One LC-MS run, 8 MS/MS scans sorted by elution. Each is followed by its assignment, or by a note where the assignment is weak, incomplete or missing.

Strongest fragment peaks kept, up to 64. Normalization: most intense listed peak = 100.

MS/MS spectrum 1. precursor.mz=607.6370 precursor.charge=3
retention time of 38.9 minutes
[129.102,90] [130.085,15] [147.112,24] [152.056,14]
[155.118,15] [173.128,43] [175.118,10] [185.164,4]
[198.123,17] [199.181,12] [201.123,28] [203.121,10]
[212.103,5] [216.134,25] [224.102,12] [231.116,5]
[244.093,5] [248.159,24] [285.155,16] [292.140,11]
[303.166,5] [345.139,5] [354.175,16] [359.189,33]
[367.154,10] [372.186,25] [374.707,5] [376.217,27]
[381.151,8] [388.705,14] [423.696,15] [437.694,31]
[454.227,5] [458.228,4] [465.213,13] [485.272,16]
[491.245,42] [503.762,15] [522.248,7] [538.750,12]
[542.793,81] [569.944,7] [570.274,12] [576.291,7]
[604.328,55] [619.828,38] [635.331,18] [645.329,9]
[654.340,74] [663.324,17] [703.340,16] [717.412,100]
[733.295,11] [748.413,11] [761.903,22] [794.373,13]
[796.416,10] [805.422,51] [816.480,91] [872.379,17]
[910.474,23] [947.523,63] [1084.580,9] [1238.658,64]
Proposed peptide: ISSKS[Phospho]PGHMVILDQTK (prob. 98%)
Peak identities:
129.102 y1-H2O
130.085 y1-NH3
147.112 y1
173.128 a2
198.123 int. SK-H2O
201.123 b2
203.121 int. MV-CO
216.134 int. SK
231.116 int. MV
244.093 int. DQ
248.159 y2
285.155 int. SSK-H2O
292.140 int. PGH
303.166 int. SSK
345.139 int. DQT
359.189 y3-NH3
376.217 y3
388.705 b8-H3PO4^2+
437.694 b8^2+
454.227 b9-H3PO4^2+
485.272 b5-H3PO4
491.245 y4
503.762 b10-H3PO4^2+
522.248 int. PGHMV
542.793 y9^2+
569.944 y15^3+
570.274 y15^3+ isotope
604.328 y5
619.828 y11^2+
635.331 int. PGHMVI
654.340 y12-H3PO4^2+
717.412 y6
761.903 y14-H3PO4^2+
805.422 y15-H3PO4^2+
816.480 y7
947.523 y8
1084.580 y9
1238.658 y11

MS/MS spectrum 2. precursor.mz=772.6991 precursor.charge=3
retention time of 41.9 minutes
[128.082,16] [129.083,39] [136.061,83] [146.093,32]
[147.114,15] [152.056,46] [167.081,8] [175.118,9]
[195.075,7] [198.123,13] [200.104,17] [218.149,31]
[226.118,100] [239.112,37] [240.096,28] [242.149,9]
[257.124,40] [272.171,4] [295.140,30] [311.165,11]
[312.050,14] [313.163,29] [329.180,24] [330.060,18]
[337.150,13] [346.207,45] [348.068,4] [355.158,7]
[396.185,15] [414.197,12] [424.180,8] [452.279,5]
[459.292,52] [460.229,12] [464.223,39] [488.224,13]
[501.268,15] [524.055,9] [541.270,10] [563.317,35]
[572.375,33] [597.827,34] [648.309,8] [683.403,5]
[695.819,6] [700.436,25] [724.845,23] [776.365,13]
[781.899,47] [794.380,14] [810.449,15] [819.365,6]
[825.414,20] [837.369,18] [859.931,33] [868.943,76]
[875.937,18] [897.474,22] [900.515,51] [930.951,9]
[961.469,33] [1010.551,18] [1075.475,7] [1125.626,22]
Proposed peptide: QQPQPSQTES[Phospho]PQEAQIIQAK (prob. 95%)
Peak identities:
147.114 y1
198.123 int. QP-CO
200.104 int. AQ
218.149 y2
226.118 int. QP
239.112 b2-H2O
240.096 b2-NH3
242.149 int. QI
257.124 b2
329.180 y3-NH3
337.150 b3-NH3
346.207 y3
414.197 int. PSQT
459.292 y4
464.223 b4-H2O
563.317 y10^2+
572.375 y5
597.827 y11-H3PO4^2+
648.309 b6-H2O
683.403 y6-NH3
700.436 y6
776.365 b7-H2O
794.380 b7
868.943 y16-H3PO4^2+
900.515 y8
1125.626 y10

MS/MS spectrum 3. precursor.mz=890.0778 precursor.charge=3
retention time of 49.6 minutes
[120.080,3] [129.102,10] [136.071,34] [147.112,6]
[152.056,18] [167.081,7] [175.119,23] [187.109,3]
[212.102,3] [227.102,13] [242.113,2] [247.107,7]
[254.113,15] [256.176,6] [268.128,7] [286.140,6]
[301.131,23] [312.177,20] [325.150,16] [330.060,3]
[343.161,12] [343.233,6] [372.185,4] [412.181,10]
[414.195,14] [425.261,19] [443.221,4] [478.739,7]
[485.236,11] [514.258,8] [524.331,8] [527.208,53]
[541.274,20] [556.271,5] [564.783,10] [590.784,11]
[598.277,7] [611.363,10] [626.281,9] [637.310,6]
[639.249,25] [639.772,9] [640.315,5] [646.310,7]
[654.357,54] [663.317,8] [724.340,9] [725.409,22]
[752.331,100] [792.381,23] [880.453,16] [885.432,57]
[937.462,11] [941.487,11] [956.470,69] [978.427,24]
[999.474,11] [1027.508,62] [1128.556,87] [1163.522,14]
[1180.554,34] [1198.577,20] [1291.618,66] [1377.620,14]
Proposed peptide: RVS[Phospho]TDLPEGQDVYTAAC[Carbamidomethyl]NSVIHR (prob. 65%) / RVST[Phospho]DLPEGQDVYTAAC[Carbamidomethyl]NSVIHR (prob. 30%)
Peak identities (best match):
120.080 b2-NH3^2+
175.119 y1
187.109 int. SV
227.102 int. PE
256.176 b2
312.177 y2
343.161 int. QDV
412.181 int. PEGQ
425.261 y3
443.221 y7^2+
478.739 y8^2+
514.258 y9^2+
524.331 y4
527.208 int. PEGQD
541.274 b5-H3PO4
556.271 y10-NH3^2+
564.783 y10^2+
590.784 b11-H3PO4^2+
611.363 y5
626.281 int. PEGQDV
637.310 y11-H2O^2+
639.249 b5
639.772 b11^2+
640.315 b12-H3PO4^2+
646.310 y11^2+
654.357 b6-H3PO4
724.340 a6
725.409 y6
752.331 b6
880.453 b8-H3PO4
885.432 y7
937.462 b9-H3PO4
956.470 y8
978.427 b8
1027.508 y9
1128.556 y10
1180.554 b11-H3PO4
1198.577 b22-H3PO4^2+
1291.618 y11

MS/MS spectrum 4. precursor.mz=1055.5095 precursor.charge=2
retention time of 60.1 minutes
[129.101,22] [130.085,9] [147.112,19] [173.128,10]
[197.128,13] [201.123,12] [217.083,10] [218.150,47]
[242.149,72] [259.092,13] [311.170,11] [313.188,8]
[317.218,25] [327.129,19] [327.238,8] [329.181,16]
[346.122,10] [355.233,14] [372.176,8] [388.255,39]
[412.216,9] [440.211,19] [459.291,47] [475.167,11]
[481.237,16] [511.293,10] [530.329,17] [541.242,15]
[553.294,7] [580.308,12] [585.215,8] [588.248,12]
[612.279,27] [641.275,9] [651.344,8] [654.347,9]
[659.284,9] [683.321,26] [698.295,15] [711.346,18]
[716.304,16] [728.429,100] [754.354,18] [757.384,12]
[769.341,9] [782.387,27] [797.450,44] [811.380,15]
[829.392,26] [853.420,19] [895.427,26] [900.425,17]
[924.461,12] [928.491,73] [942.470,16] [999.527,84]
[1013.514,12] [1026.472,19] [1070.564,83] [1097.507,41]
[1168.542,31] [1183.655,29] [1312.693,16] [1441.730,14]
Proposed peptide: GAILSEEELAAMS[Phospho]PTAAAVAK (prob. 99%)
Peak identities:
129.101 y1-H2O
130.085 y1-NH3
147.112 y1
201.123 y2-NH3
217.083 int. SE
218.150 y2
242.149 b3
259.092 int. EE
313.188 int. AAAV
317.218 y3
327.238 a4
346.122 int. SEE
355.233 b4
372.176 int. EEL
388.255 y4
412.216 int. PTAAA
459.291 y5
475.167 int. SEEE
530.329 y6
553.294 b6-H2O
728.429 y8
797.450 y9-H3PO4
811.380 b8-H2O
829.392 b8
895.427 y9
924.461 b9-H2O
928.491 y10-H3PO4
942.470 b9
999.527 y11-H3PO4
1013.514 b10
1026.472 y10
1070.564 y12-H3PO4
1097.507 y11
1168.542 y12
1183.655 y13-H3PO4
1312.693 y14-H3PO4
1441.730 y15-H3PO4

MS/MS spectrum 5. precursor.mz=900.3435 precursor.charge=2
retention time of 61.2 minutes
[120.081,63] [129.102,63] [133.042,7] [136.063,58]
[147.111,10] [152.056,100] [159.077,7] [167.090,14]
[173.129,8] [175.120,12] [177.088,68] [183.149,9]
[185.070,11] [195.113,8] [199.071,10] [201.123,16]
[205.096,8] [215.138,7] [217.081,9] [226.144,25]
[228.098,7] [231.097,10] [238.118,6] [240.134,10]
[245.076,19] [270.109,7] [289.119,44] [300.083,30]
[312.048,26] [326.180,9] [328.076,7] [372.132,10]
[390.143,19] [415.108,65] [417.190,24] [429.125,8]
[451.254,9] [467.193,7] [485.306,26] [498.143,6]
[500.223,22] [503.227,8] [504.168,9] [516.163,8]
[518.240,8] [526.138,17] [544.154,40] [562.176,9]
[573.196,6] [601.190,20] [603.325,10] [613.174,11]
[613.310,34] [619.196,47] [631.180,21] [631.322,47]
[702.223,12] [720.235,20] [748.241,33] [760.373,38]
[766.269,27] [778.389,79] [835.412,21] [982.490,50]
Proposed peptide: KC[Carbamidomethyl]QTLFGFDS[Phospho]DDESA (prob. 98%)
Peak identities:
120.081 immonium F
133.042 immonium C(cam)
159.077 y2-H2O
177.088 y2
372.132 int. C[Carbamidomethyl]QT-H2O
390.143 int. C[Carbamidomethyl]QT
417.190 b3
467.193 int. FGFD
500.223 b4-H2O
503.227 int. C[Carbamidomethyl]QTL
518.240 b4
603.325 a5
613.310 b5-H2O
631.322 b5
720.235 y7-H3PO4
760.373 b6-H2O
778.389 b6
835.412 b7
982.490 b8

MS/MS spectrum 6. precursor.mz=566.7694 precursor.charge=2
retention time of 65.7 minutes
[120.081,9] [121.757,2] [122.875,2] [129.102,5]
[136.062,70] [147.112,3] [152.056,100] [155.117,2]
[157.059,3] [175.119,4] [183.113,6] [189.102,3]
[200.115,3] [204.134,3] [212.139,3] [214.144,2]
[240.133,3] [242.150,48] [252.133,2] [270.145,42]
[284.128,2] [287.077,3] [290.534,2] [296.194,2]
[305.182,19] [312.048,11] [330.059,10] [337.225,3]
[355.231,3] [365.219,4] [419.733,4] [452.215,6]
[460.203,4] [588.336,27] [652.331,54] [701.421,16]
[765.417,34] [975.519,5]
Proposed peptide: SS[Phospho]LLSLM[Oxidation]TGK (prob. 75%) / S[Phospho]SLLSLM[Oxidation]TGK (prob. 20%)
Peak identities (best match):
129.102 y1-H2O
147.112 y1
157.059 b2-H3PO4
204.134 y2
270.145 b3-H3PO4
305.182 y3
452.215 y4
588.336 y6-CH4SO
652.331 y6
701.421 y7-CH4SO
765.417 y7

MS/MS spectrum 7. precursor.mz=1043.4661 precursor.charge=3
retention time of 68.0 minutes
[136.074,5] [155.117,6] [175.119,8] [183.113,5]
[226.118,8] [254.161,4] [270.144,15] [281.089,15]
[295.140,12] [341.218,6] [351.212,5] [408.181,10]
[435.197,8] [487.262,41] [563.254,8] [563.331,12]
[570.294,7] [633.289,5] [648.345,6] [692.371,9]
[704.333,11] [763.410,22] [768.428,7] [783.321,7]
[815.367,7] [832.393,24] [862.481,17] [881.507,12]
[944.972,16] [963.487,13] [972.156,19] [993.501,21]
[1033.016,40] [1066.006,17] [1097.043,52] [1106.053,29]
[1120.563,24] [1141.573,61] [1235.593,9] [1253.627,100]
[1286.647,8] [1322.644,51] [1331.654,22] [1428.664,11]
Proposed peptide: S[Phospho]LSSS[Phospho]PQAQPPRPAELSDEEVAELFQR (prob. 75%) / S[Phospho]LSS[Phospho]SPQAQPPRPAELSDEEVAELFQR (prob. 15%)
Peak identities (best match):
175.119 y1
183.113 b2-H3PO4
226.118 int. PQ
254.161 int. PR
270.144 b3-H3PO4
281.089 b2
351.212 int. PPR
487.262 y8-H2O^2+
563.331 y4
648.345 int. PPRPAE
692.371 y5
763.410 y6
862.481 y7
944.972 y16^2+
993.501 y17^2+
1033.016 y18-H2O^2+
1097.043 y19-H2O^2+
1106.053 y19^2+
1120.563 y9
1141.573 y20^2+
1235.593 y10
1428.664 b26-H3PO4^2+

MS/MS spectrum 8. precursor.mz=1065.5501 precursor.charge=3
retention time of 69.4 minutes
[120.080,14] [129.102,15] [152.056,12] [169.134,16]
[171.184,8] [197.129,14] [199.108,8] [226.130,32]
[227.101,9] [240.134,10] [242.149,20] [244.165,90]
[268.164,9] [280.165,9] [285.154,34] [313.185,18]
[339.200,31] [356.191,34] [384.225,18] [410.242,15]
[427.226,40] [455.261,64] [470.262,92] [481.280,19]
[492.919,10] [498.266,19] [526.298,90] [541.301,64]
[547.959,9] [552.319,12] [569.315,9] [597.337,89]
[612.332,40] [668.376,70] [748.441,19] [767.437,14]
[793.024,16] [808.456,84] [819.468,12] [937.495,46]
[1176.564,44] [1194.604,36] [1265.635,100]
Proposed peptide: AVAAAAAAAVT[Phospho]PAAIAAATTTLAQEEPVAAPEPK (prob. 55%) / AVAAAAAAAVTPAAIAAATT[Phospho]TLAQEEPVAAPEPK (prob. 15%) / AVAAAAAAAVTPAAIAAAT[Phospho]TTLAQEEPVAAPEPK (prob. 10%) / AVAAAAAAAVTPAAIAAATTT[Phospho]LAQEEPVAAPEPK (prob. 5%)
Peak identities (best match):
129.102 y1-H2O
169.134 int. PV-CO
197.129 int. PV
199.108 int. EP-CO
227.101 int. EP
240.134 int. PAA
242.149 b3
244.165 y2
268.164 int. PVA
285.154 int. AAAA
313.185 b4
339.200 int. PVAA
384.225 b5
455.261 b6
470.262 y4
526.298 b7
541.301 y5
597.337 b8
612.332 y6
668.376 b9
767.437 b10
808.456 y8
937.495 y9
1194.604 y11
1265.635 y12

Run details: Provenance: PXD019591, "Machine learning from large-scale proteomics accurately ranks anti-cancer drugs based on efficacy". The sample derives from Homo sapiens. The digestion used trypsin. The measurements were made on Q Exactive Plus.